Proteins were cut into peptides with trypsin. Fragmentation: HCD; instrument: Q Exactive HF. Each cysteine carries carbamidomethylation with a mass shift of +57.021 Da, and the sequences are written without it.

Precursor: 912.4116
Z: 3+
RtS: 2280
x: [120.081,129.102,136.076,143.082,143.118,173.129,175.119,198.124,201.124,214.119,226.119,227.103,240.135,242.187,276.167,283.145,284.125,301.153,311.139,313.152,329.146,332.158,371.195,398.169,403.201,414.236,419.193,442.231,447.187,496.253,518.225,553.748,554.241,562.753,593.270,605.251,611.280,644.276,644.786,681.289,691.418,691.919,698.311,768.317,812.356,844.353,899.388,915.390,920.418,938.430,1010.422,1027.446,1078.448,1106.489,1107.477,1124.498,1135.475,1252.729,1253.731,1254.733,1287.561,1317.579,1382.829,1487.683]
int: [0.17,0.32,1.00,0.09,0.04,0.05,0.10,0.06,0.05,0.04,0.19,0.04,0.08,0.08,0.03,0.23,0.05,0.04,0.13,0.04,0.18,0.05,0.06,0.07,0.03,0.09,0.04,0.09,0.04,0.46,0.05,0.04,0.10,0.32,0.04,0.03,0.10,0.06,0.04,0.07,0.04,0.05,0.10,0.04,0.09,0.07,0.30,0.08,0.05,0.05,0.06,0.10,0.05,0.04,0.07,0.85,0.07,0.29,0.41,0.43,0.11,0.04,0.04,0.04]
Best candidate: FYSPEGYAYGISLYPQSNSN(+0.98)GYTR
Conf.: high
Modifications: deamidation on N20
Molecular formula: C125H171N29O41
Cleavages seen: 18 of 23
Taxon: Gallus gallus
Measured neutral mass: 2734.213 Da
Order not shown by the fragments: F1-Y2, P4-G6, S12-L13, G21-Y22
What each peak is: 120.081 F immonium, 136.076 Y immonium, 173.129 int. IS-CO, 175.119 y1, 198.124 int. PQ-CO, 201.124 int. IS, 226.119 int. PQ, 227.103 int. PE, 276.167 y2, 283.145 a2, 284.125 int. PEG, 311.139 b2, 313.152 int. PQS, 398.169 b3, 447.187 int. PEGY, 496.253 y4, 518.225 int. PEGYA, 553.748 y10-H2O++, 554.241 y10-NH3++, 562.753 y10++, 593.270 y5-H2O, 611.280 y5, 681.289 b6, 698.311 y6, 812.356 y7, 844.353 b7, 899.388 y8, 915.390 b8, 1010.422 y9-NH3, 1027.446 y9, 1078.448 b9, 1106.489 y10-H2O, 1107.477 y10-NH3, 1124.498 y10, 1135.475 b10, 1287.561 y11, 1317.579 b12-H2O, 1487.683 y13